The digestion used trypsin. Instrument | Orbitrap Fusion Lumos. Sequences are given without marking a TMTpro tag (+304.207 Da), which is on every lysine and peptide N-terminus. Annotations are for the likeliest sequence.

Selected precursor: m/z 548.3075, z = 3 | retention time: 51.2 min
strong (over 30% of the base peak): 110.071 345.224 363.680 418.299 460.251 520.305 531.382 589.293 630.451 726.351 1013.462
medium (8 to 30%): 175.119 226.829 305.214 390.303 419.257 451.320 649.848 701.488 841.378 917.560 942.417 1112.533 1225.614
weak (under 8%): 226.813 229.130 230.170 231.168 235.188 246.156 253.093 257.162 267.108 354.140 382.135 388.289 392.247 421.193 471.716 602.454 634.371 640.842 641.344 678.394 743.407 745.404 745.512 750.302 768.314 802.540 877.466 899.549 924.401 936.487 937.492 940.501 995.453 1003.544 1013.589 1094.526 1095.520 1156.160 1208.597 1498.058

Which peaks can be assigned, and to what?
175.119 is y1 +R; 246.156 is y2 +A; 345.224 is y3 +V; 460.251 is y4 +D; 589.293 is y5 +E; 726.351 is y6 +H; 363.680 is y6(2+); 841.378 is y7 +D; 421.193 is y7(2+); 942.417 is y8 +T; 471.716 is y8(2+); 1013.462 is y9 +A; 1112.533 is y10 +V; 1225.614 is y11 +I; 418.299 is b1 +I; 531.382 is b2 +I; 630.451 is b3 +V; 701.488 is b4 +A; 802.540 is b5 +T; 917.560 is b6 +D; 649.848 is b9(2+) +HED; 229.130 is y2-NH3; 995.453 is y9-H2O; 1094.526 is y10-H2O; 1208.597 is y11-NH3; 899.549 is b6-H2O; 640.842 is b9-H2O(2+); 390.303 is a1; 602.454 is a3; 253.093 is internal DH; 267.108 is internal HE; 354.140 is internal TDH; 382.135 is internal DHE; 110.071 is imm H; 305.214 is tag ion; 641.344 is b9-H2O(2+) 13C

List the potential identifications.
{"IIVATDHEDVAR": "99%"}